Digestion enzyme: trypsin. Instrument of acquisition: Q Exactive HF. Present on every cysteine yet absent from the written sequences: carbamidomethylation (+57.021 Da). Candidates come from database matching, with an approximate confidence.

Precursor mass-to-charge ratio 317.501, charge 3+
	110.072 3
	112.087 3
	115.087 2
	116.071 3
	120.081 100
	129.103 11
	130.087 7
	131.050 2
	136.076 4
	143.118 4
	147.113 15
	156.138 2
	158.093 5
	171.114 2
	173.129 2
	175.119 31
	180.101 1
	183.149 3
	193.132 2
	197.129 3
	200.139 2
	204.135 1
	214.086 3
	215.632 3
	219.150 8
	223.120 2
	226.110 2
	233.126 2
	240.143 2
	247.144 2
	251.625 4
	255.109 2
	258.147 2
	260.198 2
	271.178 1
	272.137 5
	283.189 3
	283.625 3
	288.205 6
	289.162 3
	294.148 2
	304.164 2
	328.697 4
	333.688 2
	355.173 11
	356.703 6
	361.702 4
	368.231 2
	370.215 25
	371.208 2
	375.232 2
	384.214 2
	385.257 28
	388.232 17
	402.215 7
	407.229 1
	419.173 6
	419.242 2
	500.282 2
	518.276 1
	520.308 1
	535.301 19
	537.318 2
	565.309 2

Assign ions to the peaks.
175.119 -> y1, 288.205 -> y2, 385.257 -> y3, 193.132 -> y3 2+, 500.282 -> y4, 328.697 -> y5 2+, 402.215 -> y6 2+, 226.110 -> b3 2+, 283.625 -> b4 2+, 158.093 -> y1-NH3, 271.178 -> y2-NH3, 368.231 -> y3-NH3, 370.215 -> y6-CH4SO 2+, 272.137 -> int(RD), 419.173 -> int(M(ox)RD), 112.087 -> immonium R-NH3, 120.081 -> immonium F

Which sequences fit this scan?
FM(ox)RDPIR 99%

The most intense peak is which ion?
m/z 120.081 represents immonium F, namely the immonium ion of phenylalanine.

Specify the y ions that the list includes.
y1, y2, y3, y4, y5 and y6.